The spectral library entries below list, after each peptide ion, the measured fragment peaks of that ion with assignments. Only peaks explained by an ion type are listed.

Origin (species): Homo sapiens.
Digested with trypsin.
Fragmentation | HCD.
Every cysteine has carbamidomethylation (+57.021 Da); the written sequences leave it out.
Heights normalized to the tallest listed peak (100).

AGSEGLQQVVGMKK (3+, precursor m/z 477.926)
101.071 45 a2
102.055 11 imm E
104.053 4 imm M
129.066 27 b2
129.102 100 y1-H2O
130.086 12 y1-NH3
147.112 26 y1
216.098 13 b3
256.090 3 GSE-H2O internal
257.195 4 y2-H2O
274.105 6 GSE internal
275.207 12 y2
299.171 7 GLQ internal
450.751 4 y8-NH3++
463.268 22 y4
497.237 6 b6-H2O
544.317 5 y10++
562.336 42 y5
625.287 4 b7-H2O
652.354 6 y12++
661.403 18 y6
772.436 5 y7-NH3
789.457 7 y7
Assignment confidence: almost certain, 99%